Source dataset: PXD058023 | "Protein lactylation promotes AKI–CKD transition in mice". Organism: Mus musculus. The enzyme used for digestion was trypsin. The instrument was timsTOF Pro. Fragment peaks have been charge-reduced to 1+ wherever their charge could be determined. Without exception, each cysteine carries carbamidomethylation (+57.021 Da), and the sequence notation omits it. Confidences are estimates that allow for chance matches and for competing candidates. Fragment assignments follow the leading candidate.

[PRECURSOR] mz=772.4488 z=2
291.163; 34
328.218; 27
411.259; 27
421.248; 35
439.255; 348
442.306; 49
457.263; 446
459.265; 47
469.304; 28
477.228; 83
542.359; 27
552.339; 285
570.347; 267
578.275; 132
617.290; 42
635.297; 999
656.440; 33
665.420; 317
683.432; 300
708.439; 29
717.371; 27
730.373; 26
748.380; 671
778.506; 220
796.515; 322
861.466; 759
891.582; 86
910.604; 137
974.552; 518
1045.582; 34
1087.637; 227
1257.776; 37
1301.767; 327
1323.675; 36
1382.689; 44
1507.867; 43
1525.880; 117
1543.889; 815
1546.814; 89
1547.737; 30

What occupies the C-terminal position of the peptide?
K (lysine).

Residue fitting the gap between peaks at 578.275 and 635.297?
With a residue mass of 57.021, glycine (G) matches the gap of 57.022.

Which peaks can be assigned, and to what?
- y3, 291.163
- y5, 477.228
- y6, 578.275
- y7, 635.297
- y8, 748.380
- y9, 861.466
- y10, 974.552
- y11, 1087.637
- y12, 1301.767
- b3, 457.263
- b4, 570.347
- b5, 683.432
- b6, 796.515
- y7-H2O, 617.290
- y8-H2O, 730.373
- b3-H2O, 439.255
- b4-H2O, 552.339
- b5-H2O, 665.420
- b6-H2O, 778.506
- b7-H2O, 891.582
- p, 1543.889

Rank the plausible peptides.
ELK(hib)LLLLGTGESGK
How sure: fairly high
Could also be: none found